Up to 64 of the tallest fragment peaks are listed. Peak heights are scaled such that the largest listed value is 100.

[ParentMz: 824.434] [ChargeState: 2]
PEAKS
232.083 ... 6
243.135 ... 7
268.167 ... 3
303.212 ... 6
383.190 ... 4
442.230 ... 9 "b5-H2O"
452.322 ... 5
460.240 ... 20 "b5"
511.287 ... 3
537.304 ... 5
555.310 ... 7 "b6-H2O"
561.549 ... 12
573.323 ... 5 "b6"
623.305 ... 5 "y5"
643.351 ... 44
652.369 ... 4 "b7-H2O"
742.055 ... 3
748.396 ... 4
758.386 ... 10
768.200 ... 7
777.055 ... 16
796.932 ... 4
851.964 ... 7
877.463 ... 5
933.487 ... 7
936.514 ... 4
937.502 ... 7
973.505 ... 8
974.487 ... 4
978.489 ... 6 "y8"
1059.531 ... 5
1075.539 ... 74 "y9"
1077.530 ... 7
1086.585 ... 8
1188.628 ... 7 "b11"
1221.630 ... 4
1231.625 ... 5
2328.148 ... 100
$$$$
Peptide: SGITTLPQNLYPDTK 0.90
Modified residues: none
Formula: C73H118N18O25
Calculated mass: 1646.8516 Da
Share of listed intensity explained: 31%
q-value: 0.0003
Protein: Gylcosyl hydrolase 115 C-terminal domain-containing protein (Fjoh_3877, A5FD33)
Location: 706-720
Species: Flavobacterium johnsoniae
Order taken from the database: S1-T5, Q8-L10, P12-K15

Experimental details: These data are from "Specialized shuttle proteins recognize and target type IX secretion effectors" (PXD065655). Organism of origin: Flavobacterium johnsoniae. Conditions of this sample: strain: CJ1827 (streptomycin-resistant derivative of ATCC 17061); material: cell lysate; medium: Casitone Yeast Extract (CYE); extract: anti-GFP co-immunoprecipitation after DSSO cross-linking. The digestion used trypsin. The experiment used Q Exactive Plus as its mass spectrometer. Fragment m/z values are singly charged equivalents where a charge could be assigned, and as recorded otherwise.